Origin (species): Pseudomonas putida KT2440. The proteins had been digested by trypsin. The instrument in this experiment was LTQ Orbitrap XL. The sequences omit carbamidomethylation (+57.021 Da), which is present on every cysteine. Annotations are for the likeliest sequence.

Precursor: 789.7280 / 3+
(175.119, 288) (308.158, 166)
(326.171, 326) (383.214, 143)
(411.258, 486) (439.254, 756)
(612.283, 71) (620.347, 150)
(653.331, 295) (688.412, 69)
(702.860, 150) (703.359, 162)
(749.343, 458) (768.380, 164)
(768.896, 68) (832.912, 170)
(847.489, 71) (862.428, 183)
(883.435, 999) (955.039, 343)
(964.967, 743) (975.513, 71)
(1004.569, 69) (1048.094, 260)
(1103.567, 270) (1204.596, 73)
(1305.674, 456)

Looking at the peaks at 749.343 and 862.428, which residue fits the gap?
A gap of 113.085 fits leucine or isoleucine (L/I), residue mass 113.084.

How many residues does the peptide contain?
A total of 21 residues.

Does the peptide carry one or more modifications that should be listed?
Yes - cyclisation to pyroglutamate on the N-terminus.

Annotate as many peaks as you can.
175.119 is y1, 383.214 is y3, 612.283 is y5, 749.343 is y6, 862.428 is y7, 975.513 is y8, 1103.567 is y10, 1305.674 is y12, 653.331 is y12++, 702.860 is y13++, 768.380 is y14++, 832.912 is y15++, 883.435 is y16++, 964.967 is y17++, 326.171 is b3, 439.254 is b4, 703.359 is b6, 308.158 is b3-H2O, 411.258 is a4

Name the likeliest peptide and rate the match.
(pyro)-QTLLYTEMVTTGALLHNDAHR (99%)